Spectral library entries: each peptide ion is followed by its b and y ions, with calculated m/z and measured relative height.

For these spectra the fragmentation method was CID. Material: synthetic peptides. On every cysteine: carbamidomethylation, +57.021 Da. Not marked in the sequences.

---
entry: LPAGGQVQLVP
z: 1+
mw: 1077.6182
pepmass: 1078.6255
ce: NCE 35
data:
  963.562: 10000  # b10
  864.494: 900  # b9
  751.410: 500  # b8
  623.351: 300  # b7

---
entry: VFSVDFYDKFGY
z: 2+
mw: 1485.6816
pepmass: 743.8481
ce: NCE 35
data:
  1054.452: 10000  # y8
  792.356: 7002  # y6
  1240.552: 7002  # y10
  1248.594: 6499  # b10
  939.425: 5698  # y7
  629.293: 4199  # y5
  1305.615: 3701  # b11
  1101.525: 3301  # b9
  514.266: 2200  # y4
  1153.520: 2100  # y9
  548.271: 1700  # b5
  653.311: 1700  # b11^2+
  973.430: 1600  # b8
  239.103: 1500  # y2
  386.171: 1300  # y3
  247.144: 1200  # b2
  694.314: 1100  # y11^2+
  695.340: 1100  # b6
  334.176: 1000  # b3
  858.403: 800  # b7
  620.780: 600  # y10^2+
  433.245: 400  # b4
  624.800: 300  # b10^2+
  551.266: 200  # b9^2+
  1387.620: 200  # y11
  577.264: 100  # y9^2+

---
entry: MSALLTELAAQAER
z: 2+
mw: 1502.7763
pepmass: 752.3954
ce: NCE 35
data:
  574.294: 10000  # y5
  988.506: 8101  # y9
  645.331: 7700  # y6
  503.257: 5498  # y4
  375.199: 4399  # y3
  930.496: 4199  # b9
  1001.534: 3501  # b10
  758.416: 3301  # y7
  887.458: 3201  # y8
  1129.592: 3201  # b11
  859.459: 2900  # b8
  1101.590: 2700  # y10
  1200.629: 2500  # b12
  304.162: 1600  # y2
  516.285: 1600  # b5
  1329.672: 1500  # b13
  617.333: 1300  # b6
  686.875: 1000  # y13^2+
  403.201: 800  # b4
  643.359: 700  # y12^2+
  290.117: 400  # b3
  1214.674: 400  # y11
  444.233: 200  # y8^2+
  494.757: 100  # y9^2+
  1285.711: 100  # y12

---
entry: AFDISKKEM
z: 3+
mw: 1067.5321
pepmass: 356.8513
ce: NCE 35
data:
  425.721: 10000  # y7^2+
  499.255: 7900  # y8^2+
  219.113: 800  # b2
  331.679: 700  # b6^2+
  368.207: 700  # y6^2+
  334.140: 300  # b3
  622.323: 200  # y5
  460.248: 100  # b8^2+

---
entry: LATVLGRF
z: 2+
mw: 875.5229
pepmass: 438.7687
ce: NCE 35
data:
  379.209: 10000  # y3
  492.293: 6113  # y4
  498.329: 4260  # b5
  346.708: 3518  # y6^2+
  185.128: 3333  # b2
  692.409: 2593  # y6
  385.245: 2407  # b4
  166.086: 2037  # y1
  356.229: 1852  # b7^2+
  286.176: 1666  # b3
  591.361: 1296  # y5
  711.451: 1111  # b7
  322.187: 555  # y2
  382.227: 185  # y7^2+
  555.350: 185  # b6